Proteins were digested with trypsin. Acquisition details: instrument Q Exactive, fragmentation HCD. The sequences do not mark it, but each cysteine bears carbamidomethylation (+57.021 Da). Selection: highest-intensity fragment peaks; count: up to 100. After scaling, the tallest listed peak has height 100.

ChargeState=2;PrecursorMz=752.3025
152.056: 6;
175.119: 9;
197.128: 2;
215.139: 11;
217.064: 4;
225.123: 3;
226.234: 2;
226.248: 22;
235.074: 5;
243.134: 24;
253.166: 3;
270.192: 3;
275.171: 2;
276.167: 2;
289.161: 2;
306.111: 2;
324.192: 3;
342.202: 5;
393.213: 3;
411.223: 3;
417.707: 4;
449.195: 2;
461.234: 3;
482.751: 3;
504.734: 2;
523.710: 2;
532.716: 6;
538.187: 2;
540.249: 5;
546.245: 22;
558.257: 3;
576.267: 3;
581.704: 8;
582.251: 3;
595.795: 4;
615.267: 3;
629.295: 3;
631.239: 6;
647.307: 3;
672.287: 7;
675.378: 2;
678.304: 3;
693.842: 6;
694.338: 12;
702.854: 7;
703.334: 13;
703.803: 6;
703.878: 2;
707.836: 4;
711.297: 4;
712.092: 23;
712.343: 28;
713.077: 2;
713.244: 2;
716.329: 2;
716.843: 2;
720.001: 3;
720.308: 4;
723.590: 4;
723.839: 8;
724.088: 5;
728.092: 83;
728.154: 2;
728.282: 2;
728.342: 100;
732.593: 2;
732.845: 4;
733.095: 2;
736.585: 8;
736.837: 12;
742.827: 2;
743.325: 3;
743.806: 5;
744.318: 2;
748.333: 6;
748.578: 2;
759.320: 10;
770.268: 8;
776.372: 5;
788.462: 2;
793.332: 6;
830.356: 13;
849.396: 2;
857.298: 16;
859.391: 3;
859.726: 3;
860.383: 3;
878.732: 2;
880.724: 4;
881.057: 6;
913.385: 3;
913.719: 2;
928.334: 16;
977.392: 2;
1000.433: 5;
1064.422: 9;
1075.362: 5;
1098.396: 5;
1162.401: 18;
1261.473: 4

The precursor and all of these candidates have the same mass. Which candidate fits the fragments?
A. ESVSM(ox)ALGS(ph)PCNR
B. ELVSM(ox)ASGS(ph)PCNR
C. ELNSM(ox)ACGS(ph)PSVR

B
The b and y ion matches total 6 for A, 18 for B and 4 for C.

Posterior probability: 99%
Fragment ions:
- 175.119: y1
- 289.161: y2
- 449.195: y3
- 546.245: y4
- 713.244: y5
- 770.268: y6
- 857.298: y7
- 928.334: y8
- 1075.362: y9
- 538.187: y9^2
- 1162.401: y10
- 581.704: y10^2
- 1261.473: y11
- 631.239: y11^2
- 243.134: b2
- 342.202: b3
- 576.267: b5
- 647.307: b6
- 615.267: y5-H3PO4
- 672.287: y6-H3PO4
- 759.320: y7-H3PO4
- 830.356: y8-H3PO4
- 977.392: y9-H3PO4
- 1064.422: y10-H3PO4
- 1098.396: y10-CH4SO
- 532.716: y10-H3PO4^2
- 582.251: y11-H3PO4^2
- 225.123: b2-H2O
- 324.192: b3-H2O
- 411.223: b4-H2O
- 558.257: b5-H2O
- 629.295: b6-H2O
- 716.329: b7-H2O
- 860.383: b9-H3PO4
- 215.139: a2
- 720.308: p-CH4SO^2
- 306.111: internal SM(ox)A